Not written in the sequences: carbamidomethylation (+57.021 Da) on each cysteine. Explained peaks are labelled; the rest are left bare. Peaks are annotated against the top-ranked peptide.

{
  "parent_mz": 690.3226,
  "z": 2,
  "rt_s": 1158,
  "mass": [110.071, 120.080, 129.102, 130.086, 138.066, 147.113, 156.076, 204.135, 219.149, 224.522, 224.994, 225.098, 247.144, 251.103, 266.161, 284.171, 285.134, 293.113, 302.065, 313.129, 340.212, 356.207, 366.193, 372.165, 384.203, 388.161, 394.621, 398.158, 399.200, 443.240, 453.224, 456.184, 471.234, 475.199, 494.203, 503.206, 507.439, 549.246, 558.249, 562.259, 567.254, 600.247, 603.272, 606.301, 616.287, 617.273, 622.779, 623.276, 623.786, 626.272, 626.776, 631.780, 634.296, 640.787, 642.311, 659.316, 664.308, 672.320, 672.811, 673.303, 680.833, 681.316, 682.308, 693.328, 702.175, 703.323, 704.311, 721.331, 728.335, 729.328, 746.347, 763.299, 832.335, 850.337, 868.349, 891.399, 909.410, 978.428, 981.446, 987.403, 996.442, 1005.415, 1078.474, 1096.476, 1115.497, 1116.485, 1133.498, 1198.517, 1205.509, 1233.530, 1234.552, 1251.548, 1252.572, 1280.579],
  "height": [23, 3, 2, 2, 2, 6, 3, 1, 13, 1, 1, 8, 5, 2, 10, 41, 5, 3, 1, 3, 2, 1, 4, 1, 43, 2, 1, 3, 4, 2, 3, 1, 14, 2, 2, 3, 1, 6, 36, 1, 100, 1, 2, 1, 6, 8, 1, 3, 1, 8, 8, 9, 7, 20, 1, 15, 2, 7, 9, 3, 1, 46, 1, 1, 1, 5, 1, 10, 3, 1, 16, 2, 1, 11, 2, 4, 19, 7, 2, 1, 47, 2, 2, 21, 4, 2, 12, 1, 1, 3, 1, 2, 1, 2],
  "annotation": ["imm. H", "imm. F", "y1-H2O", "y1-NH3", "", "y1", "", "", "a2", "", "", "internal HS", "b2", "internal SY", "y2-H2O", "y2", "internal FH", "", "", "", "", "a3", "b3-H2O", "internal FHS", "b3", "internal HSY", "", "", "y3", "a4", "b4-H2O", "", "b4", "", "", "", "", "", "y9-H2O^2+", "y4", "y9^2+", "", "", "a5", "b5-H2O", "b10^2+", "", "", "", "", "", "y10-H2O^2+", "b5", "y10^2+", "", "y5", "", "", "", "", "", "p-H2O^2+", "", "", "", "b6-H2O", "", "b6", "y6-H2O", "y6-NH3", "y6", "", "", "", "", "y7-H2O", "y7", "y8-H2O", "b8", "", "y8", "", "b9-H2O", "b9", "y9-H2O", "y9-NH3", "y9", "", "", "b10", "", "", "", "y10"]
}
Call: VFHSYSPYDHK
Posterior probability: 99%
Chemical formula: C65H86N16O18
Calculated monoisotopic mass: 1378.6306 Da
Explained intensity: 84%
Measured neutral mass: 1378.631 Da
Order taken from the database: none

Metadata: The sample: run type: standard. Spectra were acquired by HCD fragmentation. The sample consists of synthetic peptides.